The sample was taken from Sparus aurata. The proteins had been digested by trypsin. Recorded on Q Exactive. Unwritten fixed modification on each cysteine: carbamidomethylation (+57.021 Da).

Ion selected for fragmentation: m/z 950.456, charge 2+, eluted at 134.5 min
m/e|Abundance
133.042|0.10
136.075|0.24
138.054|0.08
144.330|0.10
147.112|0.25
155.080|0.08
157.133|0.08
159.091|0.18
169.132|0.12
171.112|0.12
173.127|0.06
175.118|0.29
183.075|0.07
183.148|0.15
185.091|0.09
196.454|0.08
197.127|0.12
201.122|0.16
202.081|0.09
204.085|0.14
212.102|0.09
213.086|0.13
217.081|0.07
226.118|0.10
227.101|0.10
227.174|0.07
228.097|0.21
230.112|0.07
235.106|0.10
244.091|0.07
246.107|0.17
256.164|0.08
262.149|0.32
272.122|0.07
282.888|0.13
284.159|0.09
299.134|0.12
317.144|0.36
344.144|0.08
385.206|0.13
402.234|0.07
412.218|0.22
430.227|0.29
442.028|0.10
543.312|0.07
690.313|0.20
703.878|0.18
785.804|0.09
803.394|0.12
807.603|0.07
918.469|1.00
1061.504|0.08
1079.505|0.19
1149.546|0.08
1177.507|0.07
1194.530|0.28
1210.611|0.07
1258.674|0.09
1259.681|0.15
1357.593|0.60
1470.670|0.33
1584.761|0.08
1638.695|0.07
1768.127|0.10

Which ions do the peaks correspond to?
136.075,imm Y
175.118,y1
212.102,internal-SAA-H2O
227.174,internal-LI
228.097,b3-H2O
230.112,internal-SAA
246.107,b3
256.164,internal-AAL
262.149,y2
299.134,b4-H2O
317.144,b4
402.234,a5
412.218,b5-H2O
430.227,b5
543.312,b6
690.313,y6
803.394,y7
1061.504,y9-H2O
1079.505,y9
1177.507,y10-NH3
1194.530,y10
1357.593,y11
1470.670,y12

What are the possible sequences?
#1 SSAALIYDEFIQNADSR (very high)

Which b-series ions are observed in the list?
b3, b4, b5 and b6.

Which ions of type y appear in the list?
y1, y2, y6, y7, y9, y10, y11 and y12.

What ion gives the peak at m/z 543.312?
That's b6 at m/z 543.312, in other words the first 6 residues (SSAALI), charge 1+.